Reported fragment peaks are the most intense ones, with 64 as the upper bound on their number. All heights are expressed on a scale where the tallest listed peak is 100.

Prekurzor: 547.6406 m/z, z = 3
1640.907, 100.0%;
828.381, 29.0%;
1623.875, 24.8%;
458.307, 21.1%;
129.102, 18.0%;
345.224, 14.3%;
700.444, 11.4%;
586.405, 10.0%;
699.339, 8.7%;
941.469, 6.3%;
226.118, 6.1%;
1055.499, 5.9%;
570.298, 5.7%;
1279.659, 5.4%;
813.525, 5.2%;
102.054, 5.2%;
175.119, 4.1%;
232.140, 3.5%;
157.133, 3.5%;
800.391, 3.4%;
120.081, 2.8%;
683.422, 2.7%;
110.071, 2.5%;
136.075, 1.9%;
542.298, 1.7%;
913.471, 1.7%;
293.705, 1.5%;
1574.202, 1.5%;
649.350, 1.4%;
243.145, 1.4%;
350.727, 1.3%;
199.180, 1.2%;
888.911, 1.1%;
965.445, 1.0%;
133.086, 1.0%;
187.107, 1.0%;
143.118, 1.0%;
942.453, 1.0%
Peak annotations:
175.119  y1
232.140  y2
345.224  y3
458.307  y4
586.405  y5
293.705  y5(2+)
700.444  y6
350.727  y6(2+)
813.525  y7
570.298  b5
699.339  b6
828.381  b7
941.469  b8
1055.499  b9
683.422  y6-17
1279.659  b11-17
157.133  a2
800.391  a7
913.471  a8
1640.907  p
243.145  int(NK)
102.054  Imm-E
Top candidate: AIRNDEELNKLLGR (near certain, 99%)
Mods: none | Chemical formula: C69H121N23O23 | Calculated monoisotopic mass: 1639.9006 Da | Precursor mass error: -0.4 ppm | Matched intensity: 79% | Bonds covered: 9 of 13 | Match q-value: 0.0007 | Measured neutral mass: 1639.900 Da

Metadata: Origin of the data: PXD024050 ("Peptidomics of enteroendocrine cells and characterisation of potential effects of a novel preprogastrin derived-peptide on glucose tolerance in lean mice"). Source organism: Mus musculus. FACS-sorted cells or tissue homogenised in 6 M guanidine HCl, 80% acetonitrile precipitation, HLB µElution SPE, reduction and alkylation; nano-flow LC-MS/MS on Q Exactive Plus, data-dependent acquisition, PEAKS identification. These are peptides measured without any protease digest.